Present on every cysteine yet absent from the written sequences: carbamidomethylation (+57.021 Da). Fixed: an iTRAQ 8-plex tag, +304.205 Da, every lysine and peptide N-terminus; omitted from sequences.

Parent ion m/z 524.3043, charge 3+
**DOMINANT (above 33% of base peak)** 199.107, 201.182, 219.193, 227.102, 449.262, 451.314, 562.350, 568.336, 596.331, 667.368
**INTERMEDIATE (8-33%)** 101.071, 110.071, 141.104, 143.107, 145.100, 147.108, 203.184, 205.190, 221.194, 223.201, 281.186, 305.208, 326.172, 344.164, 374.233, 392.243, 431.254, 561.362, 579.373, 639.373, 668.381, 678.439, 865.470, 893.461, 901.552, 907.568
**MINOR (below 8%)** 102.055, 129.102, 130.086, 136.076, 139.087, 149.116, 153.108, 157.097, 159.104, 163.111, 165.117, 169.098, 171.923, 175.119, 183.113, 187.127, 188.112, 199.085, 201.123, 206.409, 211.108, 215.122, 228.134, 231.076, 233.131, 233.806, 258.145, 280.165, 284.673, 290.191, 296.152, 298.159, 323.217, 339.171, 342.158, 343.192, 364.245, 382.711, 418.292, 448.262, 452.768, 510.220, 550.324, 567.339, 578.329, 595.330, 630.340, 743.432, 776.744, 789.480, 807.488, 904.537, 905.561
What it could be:
  SGFAPEVQK: confident, 99%
Molecular formula: C57[13C]14H115N17[15N]2O20 | Calculated monoisotopic mass: 1569.8976 Da | Error: -4.2 ppm | Bond coverage: 8 of 8 | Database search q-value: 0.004 | Cleavage: one end was not made by the enzyme
Peak labels: 451.314 [y1]; 579.373 [y2]; 290.191 [y2++]; 678.439 [y3]; 807.488 [y4]; 904.537 [y5]; 452.768 [y5++]; 392.243 [b1]; 449.262 [b2]; 596.331 [b3]; 667.368 [b4]; 893.461 [b6]; 561.362 [y2-H2O]; 562.350 [y2-NH3]; 789.480 [y4-H2O]; 431.254 [b2-H2O]; 578.329 [b3-H2O]; 364.245 [a1]; 568.336 [a3]; 639.373 [a4]; 865.470 [a6]; 199.107 [int PE-CO]; 227.102 [int PE]; 228.134 [int VQ]; 326.172 [int PEV]; 101.071 [immonium Q]; 102.055 [immonium E]; 305.208 [tag ion]

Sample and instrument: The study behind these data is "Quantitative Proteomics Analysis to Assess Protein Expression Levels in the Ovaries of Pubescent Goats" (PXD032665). The sample was taken from Capra hircus. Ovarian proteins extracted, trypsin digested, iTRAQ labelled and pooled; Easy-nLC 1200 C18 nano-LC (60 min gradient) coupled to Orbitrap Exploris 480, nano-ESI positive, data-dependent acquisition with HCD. Experimental condition: strain: Anhui white goat; material: ovary; itraq mix: prepubertal and pubertal ovaries. The enzyme used for digestion was trypsin.